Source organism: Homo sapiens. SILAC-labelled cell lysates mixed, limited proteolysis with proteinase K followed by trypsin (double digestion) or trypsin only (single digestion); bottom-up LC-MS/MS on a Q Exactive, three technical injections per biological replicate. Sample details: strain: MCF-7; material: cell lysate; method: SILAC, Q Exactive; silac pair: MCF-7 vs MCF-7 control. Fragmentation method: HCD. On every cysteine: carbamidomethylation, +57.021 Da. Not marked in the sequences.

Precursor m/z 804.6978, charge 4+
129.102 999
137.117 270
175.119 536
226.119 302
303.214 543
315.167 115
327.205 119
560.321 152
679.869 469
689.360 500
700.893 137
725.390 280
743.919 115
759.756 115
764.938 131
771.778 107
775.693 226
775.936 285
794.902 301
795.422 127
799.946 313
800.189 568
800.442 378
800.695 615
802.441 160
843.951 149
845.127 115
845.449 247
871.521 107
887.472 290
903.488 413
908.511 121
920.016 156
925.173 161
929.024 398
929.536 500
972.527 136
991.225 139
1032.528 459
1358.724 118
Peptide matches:
1. DKAKLKKTETQEKNTLPTKETIEQEKR at M+1: fairly high, 90%
Elemental formula: C137H240N40O48; Calculated monoisotopic mass: 3213.7569 Da; Matched intensity: 64%
What each peak is: {"parent-17(4+) 13C2": 800.695, "parent-17(4+)": 800.189, "y(2)": 303.214, "y(1)": 175.119, "y(5)": 689.360, "y(11)(2+)": 679.869, "y(8)": 1032.528, "y(7)": 903.488, "b(16)(2+)": 929.024, "parent-17(4+) 13C": 800.442, "parent-18(4+)": 799.946, "b(2)-18": 226.119, "y(26)(4+)": 775.693, "y(6)": 802.441, "b(16)-18(2+)": 920.016, "y(4)": 560.321, "y(14)(2+)": 843.951, "y(25)(3+)": 991.225, "b(12)(2+)": 700.893, "y(16)(2+)": 972.527, "b(13)(2+)": 764.938, "int. PTK": 327.205, "y(11)": 1358.724, "b(3)": 315.167}